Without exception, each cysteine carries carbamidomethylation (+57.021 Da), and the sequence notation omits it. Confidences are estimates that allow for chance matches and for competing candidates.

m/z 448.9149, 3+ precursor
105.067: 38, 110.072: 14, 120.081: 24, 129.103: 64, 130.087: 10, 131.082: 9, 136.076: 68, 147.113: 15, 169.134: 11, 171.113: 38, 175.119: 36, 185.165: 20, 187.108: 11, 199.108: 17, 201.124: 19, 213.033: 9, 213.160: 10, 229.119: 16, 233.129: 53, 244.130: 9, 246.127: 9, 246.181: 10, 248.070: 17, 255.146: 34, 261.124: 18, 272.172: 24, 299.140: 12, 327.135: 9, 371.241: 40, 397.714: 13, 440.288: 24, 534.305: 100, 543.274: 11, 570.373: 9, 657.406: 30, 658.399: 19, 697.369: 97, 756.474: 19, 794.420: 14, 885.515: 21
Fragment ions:
175.119  y1 +R
371.241  y3 +PV
570.373  y5 +AK
657.406  y6 +S
756.474  y7 +V
885.515  y8 +E
248.070  b2 +SC
What it could be: {"SCIVEVSAKPVR": 0.99}
Modified residues: only the fixed ones; Monoisotopic mass: 1343.7231 Da; Error: -0.2 ppm; Intensity explained: 17%; Cleavages seen: 7 of 11; Protein match: Acetolactate synthase small subunit (ilv-4, Q1K5I3); Measured neutral mass: 1343.723 Da; Specificity: one end was not made by the enzyme

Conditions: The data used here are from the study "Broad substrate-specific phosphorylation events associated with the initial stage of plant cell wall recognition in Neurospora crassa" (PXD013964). In terms of species, the sample is from Neurospora crassa. Recorded for this sample: strain: FGSC 2489; genotype: wild type; medium: Vogel's salts, pre-grown on 2% sucrose; treatment: D-xylose; dose: 2 mM; time: 2 minute. Digested with trypsin. Instrument used: Q Exactive.